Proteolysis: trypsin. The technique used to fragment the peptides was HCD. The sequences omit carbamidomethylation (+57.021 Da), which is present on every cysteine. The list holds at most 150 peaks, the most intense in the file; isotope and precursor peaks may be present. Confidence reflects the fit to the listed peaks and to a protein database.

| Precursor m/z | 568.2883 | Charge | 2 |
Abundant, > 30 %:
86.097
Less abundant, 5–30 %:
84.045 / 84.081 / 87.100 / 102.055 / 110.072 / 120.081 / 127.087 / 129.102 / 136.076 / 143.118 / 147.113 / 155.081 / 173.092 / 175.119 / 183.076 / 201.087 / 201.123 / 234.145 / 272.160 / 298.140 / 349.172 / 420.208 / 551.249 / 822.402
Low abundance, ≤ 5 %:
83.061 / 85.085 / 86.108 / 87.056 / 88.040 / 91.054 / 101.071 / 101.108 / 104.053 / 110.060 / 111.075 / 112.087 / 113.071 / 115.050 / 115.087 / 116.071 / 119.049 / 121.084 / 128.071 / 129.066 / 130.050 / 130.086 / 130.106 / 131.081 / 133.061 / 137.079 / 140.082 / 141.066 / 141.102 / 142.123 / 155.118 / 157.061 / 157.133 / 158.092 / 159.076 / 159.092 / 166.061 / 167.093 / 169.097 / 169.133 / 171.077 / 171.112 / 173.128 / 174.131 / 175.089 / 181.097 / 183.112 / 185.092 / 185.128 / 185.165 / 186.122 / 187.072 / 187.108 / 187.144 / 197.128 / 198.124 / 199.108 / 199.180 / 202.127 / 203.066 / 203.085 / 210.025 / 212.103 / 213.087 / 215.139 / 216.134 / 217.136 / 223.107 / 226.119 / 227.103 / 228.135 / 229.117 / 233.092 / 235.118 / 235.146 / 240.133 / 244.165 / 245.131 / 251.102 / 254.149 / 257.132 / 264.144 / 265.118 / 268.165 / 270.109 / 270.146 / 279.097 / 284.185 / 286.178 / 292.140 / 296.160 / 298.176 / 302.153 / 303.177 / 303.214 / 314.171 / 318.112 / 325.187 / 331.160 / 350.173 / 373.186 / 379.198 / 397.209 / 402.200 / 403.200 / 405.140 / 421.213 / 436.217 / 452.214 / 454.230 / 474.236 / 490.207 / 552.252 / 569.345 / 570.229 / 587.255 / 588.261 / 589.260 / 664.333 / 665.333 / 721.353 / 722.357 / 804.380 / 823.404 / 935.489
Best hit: EAITGIMADSK
Reliability: almost certain
Mods: none
Chemical formula: C47H82N12O18S
Calculated monoisotopic mass: 1134.5591 Da
Share of listed intensity explained: 64%
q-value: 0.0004
Observed mass: 1134.562 Da
Stretches of unproven order: E1-A2
Peak labels: 147.11 y1, 234.15 y2, 349.17 y3, 420.21 y4, 551.25 y5, 664.33 y6, 721.35 y7, 822.40 y8, 935.49 y9, 201.09 b2, 314.17 b3, 129.10 y1-18, 130.09 y1-17, 216.13 y2-18, 331.16 y3-18, 402.20 y4-18, 183.08 b2-18, 296.16 b3-18, 397.21 b4-18, 454.23 b5-18, 102.06 a1, 173.09 a2, 286.18 a3, 131.08 internal TG-28, 141.07 internal TG-18, 143.12 internal GI-28, 157.13 internal AI-28, 159.08 internal TG, 171.11 internal GI, 175.09 internal MA-28, 185.13 internal AI, 187.07 internal AD, 187.14 internal IT-28, 197.13 internal IT-18, 203.07 internal DS, 203.09 internal MA, 215.14 internal IT, 217.14 internal IM-28, 245.13 internal IM, 254.15 internal ITG-18, 272.16 internal ITG, 302.15 internal GIM, 318.11 internal MAD, 403.20 internal TGIM, 405.14 internal MADS, 84.05 immonium E-18, 84.08 immonium K-17, 86.10 immonium L/I, 88.04 immonium D, 101.11 immonium K, 104.05 immonium M, 85.09 immonium K-17 M+1, 87.10 immonium L/I M+1, 130.11 y1-18 M+1, 235.15 y2 M+1, 350.17 y3 M+1, 421.21 y4 M+1, 552.25 y5 M+1, 665.33 y6 M+1, 722.36 y7 M+1, 823.40 y8 M+1